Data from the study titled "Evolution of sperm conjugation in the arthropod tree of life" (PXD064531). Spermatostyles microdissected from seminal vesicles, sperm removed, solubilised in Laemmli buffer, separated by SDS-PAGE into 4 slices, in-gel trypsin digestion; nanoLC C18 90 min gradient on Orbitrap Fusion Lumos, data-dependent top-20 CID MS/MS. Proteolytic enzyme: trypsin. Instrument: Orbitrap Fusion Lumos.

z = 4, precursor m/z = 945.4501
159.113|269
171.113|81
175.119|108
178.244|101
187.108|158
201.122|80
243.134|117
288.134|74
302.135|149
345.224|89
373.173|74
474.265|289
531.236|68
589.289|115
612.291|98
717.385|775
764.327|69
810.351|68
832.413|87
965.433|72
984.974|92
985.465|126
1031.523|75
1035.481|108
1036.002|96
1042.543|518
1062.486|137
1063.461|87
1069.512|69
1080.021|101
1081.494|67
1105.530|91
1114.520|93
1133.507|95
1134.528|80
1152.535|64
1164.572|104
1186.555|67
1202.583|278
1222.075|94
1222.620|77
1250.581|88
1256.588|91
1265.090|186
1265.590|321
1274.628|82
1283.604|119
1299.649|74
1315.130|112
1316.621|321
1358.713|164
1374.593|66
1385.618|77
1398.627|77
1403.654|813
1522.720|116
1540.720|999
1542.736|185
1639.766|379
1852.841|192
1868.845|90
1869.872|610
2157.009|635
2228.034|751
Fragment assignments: 175.119 is y1, 345.224 is y3, 474.265 is y4, 589.289 is y5, 717.385 is y6, 832.413 is y7, 1042.543 is y9, 1202.583 is y10, 1316.621 is y11, 1403.654 is y12, 1540.720 is y13, 1639.766 is y14, 1869.872 is y16, 984.974 is y17++, 1035.481 is y18++, 2157.009 is y19, 2228.034 is y20, 1114.520 is y20++, 1265.090 is y23++, 187.108 is b2, 1250.581 is b13, 1522.720 is y13-H2O, 1852.841 is y16-NH3, 1105.530 is y20-H2O++, 1256.588 is y23-NH3++, 612.291 is b7-H2O, 1062.486 is b11-H2O, 1133.507 is b12-H2O, 159.113 is a2, 171.113 is int AV, 201.122 is int SL, 243.134 is int LE, 302.135 is int VSD, 373.173 is int KDE, 1265.590 is y23++ 13C
Potential peptides:
#1 SVGGSLESEFSAVSDVASTVTEVHSNC[+57.0215]PLDKDELGR	0.99
Chemical formula: C157H252N44O62S; Precursor mass error: +1.9 ppm; Explained intensity: 78%; Bonds covered: 19 of 35; Protein match: Sulfhydryl oxidase (g.17708, A0A1B6H485); Position in protein: 9-44; Neutral mass: 3777.771 Da; Residues whose order the peaks leave open: S1-V2, G3-V13, S14-V16, T21-E22, P28-L29, L34-G35